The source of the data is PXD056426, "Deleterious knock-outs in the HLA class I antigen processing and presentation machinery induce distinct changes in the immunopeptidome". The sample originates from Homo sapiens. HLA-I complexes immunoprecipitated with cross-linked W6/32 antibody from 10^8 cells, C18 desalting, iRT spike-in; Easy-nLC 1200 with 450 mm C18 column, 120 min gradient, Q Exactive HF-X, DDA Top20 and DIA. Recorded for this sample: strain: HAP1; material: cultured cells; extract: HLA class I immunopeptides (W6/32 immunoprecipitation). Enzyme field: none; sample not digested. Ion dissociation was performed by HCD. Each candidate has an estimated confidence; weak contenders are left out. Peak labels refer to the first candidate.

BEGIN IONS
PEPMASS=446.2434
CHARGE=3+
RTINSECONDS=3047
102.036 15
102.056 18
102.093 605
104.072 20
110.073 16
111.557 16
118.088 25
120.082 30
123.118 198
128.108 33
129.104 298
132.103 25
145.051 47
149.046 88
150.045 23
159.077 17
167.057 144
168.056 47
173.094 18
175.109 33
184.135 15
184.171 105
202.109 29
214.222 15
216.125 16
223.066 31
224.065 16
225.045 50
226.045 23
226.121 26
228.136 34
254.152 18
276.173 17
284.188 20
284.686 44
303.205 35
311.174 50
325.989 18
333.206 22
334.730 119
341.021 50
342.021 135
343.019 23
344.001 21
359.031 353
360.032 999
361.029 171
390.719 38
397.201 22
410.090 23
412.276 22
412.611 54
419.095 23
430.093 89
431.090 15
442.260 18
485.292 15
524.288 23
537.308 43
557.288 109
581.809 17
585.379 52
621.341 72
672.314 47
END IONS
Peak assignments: 118.09 = y1, 175.11 = y2, 303.21 = y3, 537.31 = y5, 333.21 = y6++, 390.72 = y7++, 442.26 = b3, 557.29 = b4, 672.31 = b5, 581.81 = b9++, 120.08 = b2-NH3++
Best candidate: RVWDDKSFKGV, 90%
Molecular formula: C61H93N17O17; Explained intensity: 9%; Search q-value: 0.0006; Protein's organism: Homo sapiens; Order taken from the database: R1-W3, S7-F8